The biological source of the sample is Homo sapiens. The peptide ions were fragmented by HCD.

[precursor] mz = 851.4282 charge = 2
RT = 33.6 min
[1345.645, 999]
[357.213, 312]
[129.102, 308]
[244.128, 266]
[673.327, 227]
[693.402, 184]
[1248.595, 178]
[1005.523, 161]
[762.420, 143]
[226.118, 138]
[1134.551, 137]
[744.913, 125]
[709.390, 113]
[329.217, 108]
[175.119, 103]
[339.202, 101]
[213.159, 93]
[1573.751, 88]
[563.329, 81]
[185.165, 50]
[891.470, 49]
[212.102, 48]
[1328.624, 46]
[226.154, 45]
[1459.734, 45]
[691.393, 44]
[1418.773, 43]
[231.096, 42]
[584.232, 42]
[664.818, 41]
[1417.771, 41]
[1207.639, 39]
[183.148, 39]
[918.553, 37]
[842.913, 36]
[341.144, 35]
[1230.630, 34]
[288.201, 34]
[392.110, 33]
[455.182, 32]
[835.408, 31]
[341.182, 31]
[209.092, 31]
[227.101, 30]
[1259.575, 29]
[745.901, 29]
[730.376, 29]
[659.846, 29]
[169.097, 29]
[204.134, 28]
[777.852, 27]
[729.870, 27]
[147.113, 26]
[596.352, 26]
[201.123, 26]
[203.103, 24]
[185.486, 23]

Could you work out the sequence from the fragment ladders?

The precursor has m/z 851.4282 and charge 2+, which gives a neutral mass of 1700.842 Da.

y ladder, starting at 19.018 for water plus a proton, read from the C-terminus:
y1 175.119: +156.101 = R
y2 288.201: +113.082 = L/I
y4 563.329: +275.128 = possibly F + Q, or K + M(+15.99) (order not shown)
y5 691.393: +128.064 = Q
y6 762.420: +71.027 = A
y7 891.470: +129.050 = E
y8 1005.523: +114.053 = N
y9 1134.551: +129.028 = E
y10 1248.595: +114.044 = N
y11 1345.645: +97.050 = P
y13 1573.751: +228.106 = possibly D + L/I, or E + V, or M + P (order not shown)
MH+ - last y ion: 128.10 = K

b ladder as read from the N-terminus, with a proton (1.007) as the base:
b2 244.128: +243.121 = possibly D + K, or G + W, or R + S (order not shown)
b3 357.213: +113.085 = L/I

Joining the ladders at b 244.128 and y 1573.751: 115.02 = D

Sequence with mass gaps: KDLPNENEAQ{275.128}LR. L stands for leucine or isoleucine, which have the same mass.

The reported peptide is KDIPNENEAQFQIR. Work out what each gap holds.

The gap of 275.128 is FQ, calculated 275.127.
Peptide mass: 1700.848 Da (calculated).

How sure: confident, 99%
Ion assignments:
m/z 175.119: y_1
m/z 212.102: int(PN)
m/z 226.118: b_2-18
m/z 227.101: b_2-17
m/z 244.128: b_2
m/z 288.201: y_2
m/z 329.217: a_3
m/z 339.202: b_3-18
m/z 341.144: int(PNE)
m/z 357.213: b_3
m/z 563.329: y_4
m/z 584.232: int(PNENE)
m/z 664.818: y_11-17^2
m/z 673.327: y_11^2
m/z 691.393: y_5
m/z 729.870: y_12^2
m/z 730.376: y_12^2+i
m/z 762.420: y_6
m/z 842.913: parent-17^2
m/z 891.470: y_7
m/z 1005.523: y_8
m/z 1134.551: y_9
m/z 1248.595: y_10
m/z 1328.624: y_11-17
m/z 1345.645: y_11
m/z 1573.751: y_13